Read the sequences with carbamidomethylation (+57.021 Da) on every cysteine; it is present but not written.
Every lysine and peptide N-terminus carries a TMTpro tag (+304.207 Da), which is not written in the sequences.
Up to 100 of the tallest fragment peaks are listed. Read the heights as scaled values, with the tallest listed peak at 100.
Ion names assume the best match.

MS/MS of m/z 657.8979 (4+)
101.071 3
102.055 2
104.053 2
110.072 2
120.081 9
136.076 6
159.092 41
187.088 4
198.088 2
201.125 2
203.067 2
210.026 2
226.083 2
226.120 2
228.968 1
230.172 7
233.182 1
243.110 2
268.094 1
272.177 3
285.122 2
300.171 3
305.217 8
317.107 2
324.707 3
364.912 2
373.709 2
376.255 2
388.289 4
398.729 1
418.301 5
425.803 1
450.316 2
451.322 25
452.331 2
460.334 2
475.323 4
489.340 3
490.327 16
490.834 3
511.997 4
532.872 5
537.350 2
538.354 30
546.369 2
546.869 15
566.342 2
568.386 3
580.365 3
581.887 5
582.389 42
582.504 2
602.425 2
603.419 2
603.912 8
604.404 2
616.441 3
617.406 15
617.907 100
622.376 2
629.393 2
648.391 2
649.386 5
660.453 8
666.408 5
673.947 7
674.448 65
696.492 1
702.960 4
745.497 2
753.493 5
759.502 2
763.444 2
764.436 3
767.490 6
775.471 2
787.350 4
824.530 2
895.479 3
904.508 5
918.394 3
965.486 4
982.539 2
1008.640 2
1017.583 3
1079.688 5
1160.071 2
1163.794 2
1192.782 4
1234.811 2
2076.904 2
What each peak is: 451.322: y1, 538.354: y2, 666.408: y3, 895.479: y5, 418.301: b1, 425.803: b2++, 490.327: b3++, 546.869: b4++, 582.389: b5++, 1234.811: b6, 617.907: b6++, 674.448: b7++, 767.490: b8++, 649.386: y3-NH3, 324.707: y3-H2O++, 965.486: y6-NH3, 201.125: internal LS, 203.067: internal SD, 243.110: internal NQ, 272.177: internal LW-CO, 300.171: internal LW, 101.071: Imm-Q, 102.055: Imm-E, 159.092: Imm-W, 305.217: intact tag
ID: LKELAALWLSDNQSK (confident, 99%)
Mods: only the fixed ones | Molecular formula: C101[13C]21H201N23[15N]6O33 | Calculated mass: 2627.5468 Da | Error: +6.0 ppm

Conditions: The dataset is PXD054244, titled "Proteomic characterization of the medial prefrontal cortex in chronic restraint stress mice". The origin of the sample is Mus musculus. Chronic restraint stress was used to model depression in mice, and proteins of the medial prefrontal cortex were compared between stressed and control mice by TMT-labelled quantitative proteomics. Differential proteins were analysed for functional enrichment, pointing to synaptic function, autophagy and Wnt2b/beta-catenin signalling. The digesting enzyme was trypsin. Which instrument? Orbitrap Fusion Lumos.